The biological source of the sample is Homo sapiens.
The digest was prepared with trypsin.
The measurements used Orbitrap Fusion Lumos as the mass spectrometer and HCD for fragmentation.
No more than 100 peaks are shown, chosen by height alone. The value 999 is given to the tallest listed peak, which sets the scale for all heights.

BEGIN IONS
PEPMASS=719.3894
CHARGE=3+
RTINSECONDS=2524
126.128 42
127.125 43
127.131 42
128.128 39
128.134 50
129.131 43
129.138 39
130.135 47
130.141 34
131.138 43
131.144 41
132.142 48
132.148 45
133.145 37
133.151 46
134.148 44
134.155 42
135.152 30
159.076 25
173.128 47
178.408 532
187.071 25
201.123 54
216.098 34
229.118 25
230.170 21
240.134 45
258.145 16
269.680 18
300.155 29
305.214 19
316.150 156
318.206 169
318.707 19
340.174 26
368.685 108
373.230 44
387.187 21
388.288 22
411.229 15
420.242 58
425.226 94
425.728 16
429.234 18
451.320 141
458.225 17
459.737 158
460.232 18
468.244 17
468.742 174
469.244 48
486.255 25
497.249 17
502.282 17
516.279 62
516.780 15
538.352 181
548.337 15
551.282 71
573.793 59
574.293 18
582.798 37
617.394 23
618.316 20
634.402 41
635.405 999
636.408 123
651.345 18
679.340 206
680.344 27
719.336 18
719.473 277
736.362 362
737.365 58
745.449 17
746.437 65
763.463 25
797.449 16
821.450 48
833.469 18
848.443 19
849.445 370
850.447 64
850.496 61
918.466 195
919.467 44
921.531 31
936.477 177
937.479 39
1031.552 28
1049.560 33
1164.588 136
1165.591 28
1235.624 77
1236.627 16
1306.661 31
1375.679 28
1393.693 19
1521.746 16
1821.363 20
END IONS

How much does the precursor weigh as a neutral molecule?
2155.146 Da = 3 × (m/z − 1.00728).

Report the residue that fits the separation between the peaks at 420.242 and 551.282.
The residue mass of methionine (M) is 131.040, which matches the gap of 131.040.

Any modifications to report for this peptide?
Yes; a TMTpro tag on the N-terminus and a TMTpro tag on K15.

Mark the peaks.
451.32 is y1, 538.35 is y2, 269.68 is y2 2+, 635.41 is y3, 318.21 is y3 2+, 763.46 is y4, 850.50 is y5, 921.53 is y6, 420.24 is b1, 551.28 is b2, 679.34 is b3, 736.36 is b4, 849.45 is b5, 936.48 is b6, 1049.56 is b7, 1164.59 is b8, 1235.62 is b9, 1306.66 is b10, 1393.69 is b11, 1521.75 is b12, 617.39 is y3-H2O, 745.45 is y4-H2O, 746.44 is y4-NH3, 373.23 is y4-H2O 2+, 833.47 is y5-NH3, 918.47 is b6-H2O, 1031.55 is b7-H2O, 1375.68 is b11-H2O, 651.35 is a3, 821.45 is a5, 159.08 is int. AS, 173.13 is int. LS-CO, 187.07 is int. DA, 201.12 is int. LS, 216.10 is int. SQ, 229.12 is int. LD, 240.13 is int. GLS-H2O, 258.15 is int. GLS, 300.16 is int. LDA, 316.15 is int. SLD, 387.19 is int. SLDA, 429.23 is int. LSLD, 305.21 is cleaved tag, 126.13 is reporter ion, 127.13 is reporter ion, 127.13 is reporter ion, 128.13 is reporter ion, 128.13 is reporter ion, 129.13 is reporter ion, 129.14 is reporter ion, 130.14 is reporter ion, 130.14 is reporter ion, 131.14 is reporter ion, 131.14 is reporter ion, 132.14 is reporter ion, 132.15 is reporter ion, 133.15 is reporter ion, 133.15 is reporter ion, 134.15 is reporter ion, 134.16 is reporter ion, 135.15 is reporter ion, 318.71 is y3 2+ M+1, 636.41 is y3 M+1, 680.34 is b3 M+1, 737.37 is b4 M+1, 850.45 is b5 M+1, 919.47 is b6-H2O M+1, 937.48 is b6 M+1, 1165.59 is b8 M+1, 1236.63 is b9 M+1

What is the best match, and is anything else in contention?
{"[+304.2071]-DMQGLSLDAASQPSK[+304.2071]": "confident"}

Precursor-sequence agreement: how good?
The deviation from the calculated m/z of 719.3886 is +1.1 ppm.

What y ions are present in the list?
y1, y2, y3, y4, y5 and y6.

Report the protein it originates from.
Multivesicular body subunit 12A (MVB12A, Q96EY5), residues 165 to 179.

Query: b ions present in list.
b1, b2, b3, b4, b5, b6, b7, b8, b9, b10, b11 and b12.